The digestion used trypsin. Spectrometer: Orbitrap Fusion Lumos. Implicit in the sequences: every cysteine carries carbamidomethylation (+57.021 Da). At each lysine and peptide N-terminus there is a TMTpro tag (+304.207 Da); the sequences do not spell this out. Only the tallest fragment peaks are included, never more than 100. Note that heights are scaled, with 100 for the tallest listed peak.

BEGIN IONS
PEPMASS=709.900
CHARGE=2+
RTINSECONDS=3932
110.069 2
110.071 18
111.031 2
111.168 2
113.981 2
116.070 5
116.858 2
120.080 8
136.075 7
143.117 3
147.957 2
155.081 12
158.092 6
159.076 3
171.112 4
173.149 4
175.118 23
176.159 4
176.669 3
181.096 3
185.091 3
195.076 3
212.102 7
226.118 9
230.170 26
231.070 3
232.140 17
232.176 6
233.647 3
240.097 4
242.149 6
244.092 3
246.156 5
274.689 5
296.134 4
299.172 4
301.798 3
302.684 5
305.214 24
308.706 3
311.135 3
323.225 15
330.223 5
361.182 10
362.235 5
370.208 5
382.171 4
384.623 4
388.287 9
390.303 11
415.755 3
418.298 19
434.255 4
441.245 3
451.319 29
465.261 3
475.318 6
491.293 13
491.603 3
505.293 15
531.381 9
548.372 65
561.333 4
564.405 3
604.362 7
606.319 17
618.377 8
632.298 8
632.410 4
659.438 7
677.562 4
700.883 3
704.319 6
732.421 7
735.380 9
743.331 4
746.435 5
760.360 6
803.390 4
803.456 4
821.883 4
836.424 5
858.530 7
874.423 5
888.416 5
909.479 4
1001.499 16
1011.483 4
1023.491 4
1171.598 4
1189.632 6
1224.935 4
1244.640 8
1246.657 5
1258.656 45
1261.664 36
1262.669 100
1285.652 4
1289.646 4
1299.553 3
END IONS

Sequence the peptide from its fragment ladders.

Given a precursor m/z of 709.900 and a charge of 2+, the neutral mass equals 1417.785 Da.

y ions, from the C-terminus, starting at water plus a proton (19.018):
y1 175.118: +156.100 = R
y2 232.140: +57.022 = G
y3 361.182: +129.042 = E
y ion 632.298: +271.116 = a gap that fits D + R (order open)
y ion 760.360: +128.062 = Q
y ion 888.416: +128.056 = Q
y ion 1001.499: +113.083 = L/I
Step from the final y ion to the whole peptide (MH+): 417.29 = L/I with the terminal +304.21

From a start of one proton (1.007), the b ions read from the N-terminal end:
b1 418.298: +417.291 = L/I with the terminal +304.21
b2 531.381: +113.083 = L/I
b3 659.438: +128.057 = Q
b5 858.530: +199.092 = a gap that fits A + Q (order open)

Joining the ladders at b 858.530 and y 632.298: 71.03 = A
Joining the ladders at b 858.530 and y 361.182: 200.09 = a gap that fits A + E (order open)

These steps get as far as LLQQA[200.09]EGR, leaving the gaps open. Mass does not tell L from I, so L stands for either.

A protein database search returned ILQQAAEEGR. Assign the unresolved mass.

200.09 Da is AE, whose residues add up to 200.080.
Peptide mass: 1417.785 Da (calculated).

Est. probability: 99%
Peak identities: 158.092 y1-NH3 | 175.118 y1 | 232.140 y2 | 305.214 tag ion | 361.182 y3 | 390.303 a1 | 418.298 b1 | 531.381 b2 | 632.298 y6 | 659.438 b3 | 743.331 y7-NH3 | 760.360 y7 | 858.530 b5 | 888.416 y8 | 1001.499 y9